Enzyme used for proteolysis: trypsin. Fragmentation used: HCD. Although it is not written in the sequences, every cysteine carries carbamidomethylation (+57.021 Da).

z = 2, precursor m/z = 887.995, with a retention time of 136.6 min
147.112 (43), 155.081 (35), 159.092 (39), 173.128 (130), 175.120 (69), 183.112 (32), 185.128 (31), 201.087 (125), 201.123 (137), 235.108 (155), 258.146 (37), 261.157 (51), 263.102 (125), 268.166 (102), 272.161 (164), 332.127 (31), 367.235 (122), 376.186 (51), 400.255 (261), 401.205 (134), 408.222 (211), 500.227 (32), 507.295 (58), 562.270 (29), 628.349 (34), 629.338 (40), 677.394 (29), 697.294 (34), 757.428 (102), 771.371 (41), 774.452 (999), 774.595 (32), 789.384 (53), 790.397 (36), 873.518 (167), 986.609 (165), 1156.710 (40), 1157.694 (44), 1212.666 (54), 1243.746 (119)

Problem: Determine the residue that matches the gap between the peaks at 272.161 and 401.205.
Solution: For a gap of 129.044, the match is glutamate (E), with residue mass 129.043.

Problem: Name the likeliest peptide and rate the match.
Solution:
1) SLAEMSGLLVPGLVFNK (prob. 99%)

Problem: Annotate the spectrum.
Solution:
y1	147.112
y2	261.157
y3	408.222
y4	507.295
y6	677.394
y7	774.452
y8	873.518
y9	986.609
y11	1156.710
y12	1243.746
b2	201.123
b3	272.161
b4	401.205
b8	789.384
y7-NH3	757.428
b2-H2O	183.112
b8-H2O	771.371
a2	173.128
internal PG	155.081
internal LA	185.128
internal AE	201.087
internal SGL	258.146
internal PGL	268.166
internal AEM	332.127
internal LVPG	367.235
internal PGLVFN	628.349

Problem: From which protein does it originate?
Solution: 5-formyltetrahydrofolate cyclo-ligase (B9G79_12815, A0A1Z3NAA9, Bdellovibrio bacteriovorus), residues 110 to 126.

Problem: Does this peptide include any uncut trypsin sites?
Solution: None present.

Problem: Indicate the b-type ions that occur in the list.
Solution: b2, b3, b4 and b8.